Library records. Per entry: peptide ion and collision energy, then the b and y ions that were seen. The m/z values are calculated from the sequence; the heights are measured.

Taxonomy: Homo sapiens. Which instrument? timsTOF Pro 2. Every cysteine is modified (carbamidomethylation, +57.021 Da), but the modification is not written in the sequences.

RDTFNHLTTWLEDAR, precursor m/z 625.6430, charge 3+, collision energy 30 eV
246.156,44 "y2+"
272.135,19 "b2+"
361.183,10 "y3+"
373.183,44 "b3+"
386.180,100 "b6++"
442.722,33 "b7++"
490.226,65 "y4+"
493.246,19 "b8++"
520.251,10 "b4+"
543.770,44 "b9++"
603.310,23 "y5+"
621.317,52 "y10++"
634.294,51 "b5+"
636.810,43 "b10++"
771.353,59 "b6+"
789.389,9 "y6+"
890.437,45 "y7+"
991.484,33 "y8+"
1104.568,22 "y9+"

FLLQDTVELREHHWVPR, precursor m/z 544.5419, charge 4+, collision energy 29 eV
261.160,71 "b2+"
347.693,60 "y5++"
371.240,15 "y3+"
416.222,85 "y6++"
557.319,100 "y4+"
608.340,18 "b10++"
615.336,79 "y9++"
679.857,31 "y10++"
694.378,15 "y5+"
729.392,58 "y11++"
741.391,39 "b12++"
779.916,72 "y12++"
831.437,17 "y6+"
837.429,68 "y13++"
901.458,75 "y14++"
902.960,58 "b14++"
952.494,14 "b15++"
1059.572,38 "b9+"

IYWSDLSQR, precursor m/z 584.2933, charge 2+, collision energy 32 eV
277.155,21 "b2+"
303.178,9 "y2+"
390.210,59 "y3+"
503.294,42 "y4+"
550.266,39 "b4+"
618.321,21 "y5+"
705.353,48 "y6+"
891.432,100 "y7+"
1054.495,33 "y8+"

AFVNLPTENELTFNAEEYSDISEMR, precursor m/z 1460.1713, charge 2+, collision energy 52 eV
306.159,51 "y2+"
432.224,92 "b4+"
522.234,100 "y4+"
545.308,22 "b5+"
642.361,39 "b6+"
750.345,20 "y6+"
837.377,57 "y7+"
1115.537,49 "b10+"
1228.621,22 "b11+"
1258.526,90 "y10+"
1329.563,20 "y11+"
1329.668,43 "b12+"
1443.606,47 "y12+"
1476.737,22 "b13+"
1590.674,24 "y13+"
1661.817,39 "b15+"

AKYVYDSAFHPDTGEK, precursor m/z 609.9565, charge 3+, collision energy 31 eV
363.203,26 "b3+"
392.185,81 "y7++"
434.225,47 "y4+"
501.238,77 "y9++"
544.754,28 "y10++"
549.251,22 "y5+"
602.267,42 "y11++"
646.304,100 "y6+"
683.799,12 "y12++"
697.822,35 "b12++"
740.361,39 "b6+"
748.346,11 "b13++"
783.363,76 "y7+"
814.865,47 "y14++"
898.430,30 "b8+"
930.432,45 "y8+"
1045.499,22 "b9+"
1088.501,53 "y10+"
1182.558,11 "b10+"
1203.528,12 "y11+"
1366.591,32 "y12+"

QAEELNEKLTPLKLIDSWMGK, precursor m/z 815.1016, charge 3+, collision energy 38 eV
204.134,87 "y2+"
329.146,11 "b3+"
335.175,96 "y3+"
458.188,82 "b4+"
521.254,61 "y4+"
528.272,65 "b9++"
539.292,76 "y9++"
578.796,45 "b10++"
608.286,58 "y5+"
644.360,65 "y11++"
694.884,26 "y12++"
723.313,64 "y6+"
804.454,43 "b14++"
815.473,22 "y14++"
836.397,39 "y7+"
937.016,40 "y16++"
942.453,60 "b8+"
949.481,50 "y8+"
993.558,12 "y17++"
1055.537,29 "b9+"
1058.080,100 "y18++"
1077.576,12 "y9+"
1122.601,26 "y19++"
1149.096,23 "b20++"
1156.584,46 "b10+"
1158.119,23 "y20++"
1190.660,14 "y10+"
1287.713,14 "y11+"
1366.721,53 "b12+"
1501.845,22 "y13+"

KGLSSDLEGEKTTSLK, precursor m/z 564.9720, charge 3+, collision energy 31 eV
260.197,48 "y2+"
347.229,40 "y3+"
415.716,40 "b8++"
549.324,40 "y5+"
553.309,65 "y10++"
588.299,52 "b6+"
610.822,68 "y11++"
654.338,38 "y12++"
697.854,93 "y13++"
701.383,60 "b7+"
717.360,100 "b14++"
754.396,42 "y14++"
782.907,88 "y15++"
806.462,47 "y7+"
863.483,48 "y8+"
887.447,48 "b9+"
992.526,18 "y9+"
1016.490,17 "b10+"
1105.610,35 "y10+"
1307.669,37 "y12+"

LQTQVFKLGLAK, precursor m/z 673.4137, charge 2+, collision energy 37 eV
242.150,22 "b2+"
343.198,100 "b3+"
388.255,40 "y4+"
471.256,22 "b4+"
501.340,41 "y5+"
570.325,22 "b5+"
629.434,52 "y6+"
717.393,37 "b6+"
776.503,67 "y7+"
875.571,9 "y8+"
958.572,8 "b8+"
1003.630,38 "y9+"
1104.678,17 "y10+"
1232.736,29 "y11+"

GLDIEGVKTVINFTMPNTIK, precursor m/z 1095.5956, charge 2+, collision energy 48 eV
572.340,21 "y5+"
684.356,40 "b7+"
804.428,56 "y7+"
1012.567,100 "b10+"
1378.740,23 "y12+"
1618.851,23 "b15+"

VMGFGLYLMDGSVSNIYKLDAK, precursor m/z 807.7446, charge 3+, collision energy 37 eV
231.116,91 "b2+"
288.138,43 "b3+"
333.177,84 "y3+"
435.206,49 "b4+"
446.261,46 "y4+"
574.356,30 "y5+"
605.312,22 "b6+"
647.854,100 "y12++"
705.367,90 "y13++"
737.419,42 "y6+"
770.887,32 "y14++"
827.429,84 "y15++"
850.503,14 "y7+"
881.459,39 "b8+"
908.961,75 "y16++"
964.546,59 "y8+"
965.503,41 "y17++"
988.486,39 "b18++"
994.014,38 "y18++"
1051.578,33 "y9+"
1096.059,14 "y20++"
1150.647,33 "y10+"
1161.579,100 "y21++"
1294.700,43 "y12+"
1540.768,14 "y14+"
1653.852,74 "y15+"

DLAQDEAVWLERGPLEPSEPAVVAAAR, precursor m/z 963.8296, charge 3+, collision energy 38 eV
229.118,28 "b2+"
377.732,87 "y8++"
388.230,44 "y4+"
487.299,44 "y5+"
534.296,49 "y11++"
543.241,19 "b5+"
672.284,11 "b6+"
703.886,39 "y14++"
743.321,9 "b7+"
754.457,54 "y8+"
790.889,10 "b14++"
810.447,40 "y16++"
842.389,10 "b8+"
911.952,22 "b16++"
931.510,100 "y18++"
1024.550,10 "y19++"
1067.584,67 "y11+"
1074.084,23 "y20++"
1109.603,35 "y21++"
1174.124,42 "y22++"
1196.627,22 "y12+"
1231.637,10 "y23++"
1331.185,21 "y25++"
1463.785,25 "y15+"

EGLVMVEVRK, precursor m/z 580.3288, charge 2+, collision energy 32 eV
300.155,22 "b3+"
399.224,26 "b4+"
402.282,45 "y3+"
530.264,21 "b5+"
531.325,100 "y4+"
630.393,30 "y5+"
761.434,82 "y6+"
860.502,12 "y7+"
973.586,34 "y8+"

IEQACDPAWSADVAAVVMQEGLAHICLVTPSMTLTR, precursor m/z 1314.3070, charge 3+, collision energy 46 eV
442.230,79 "b4+"
602.260,100 "b5+"
717.287,79 "b6+"
885.377,81 "b8+"
1071.456,26 "b9+"
1391.739,93 "y12+"
1518.225,28 "b28++"
1528.772,81 "y28++"
1612.817,95 "y30++"

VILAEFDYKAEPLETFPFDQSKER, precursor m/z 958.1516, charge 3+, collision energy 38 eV
397.281,88 "b4+"
503.751,57 "y8++"
526.324,95 "b5+"
577.285,19 "y9++"
627.809,33 "y10++"
647.347,57 "y5+"
951.482,35 "b8+"
1006.495,33 "y8+"
1150.614,13 "b10+"
1153.564,81 "y9+"
1174.066,36 "y19++"
1274.106,100 "y21++"
1330.648,32 "y22++"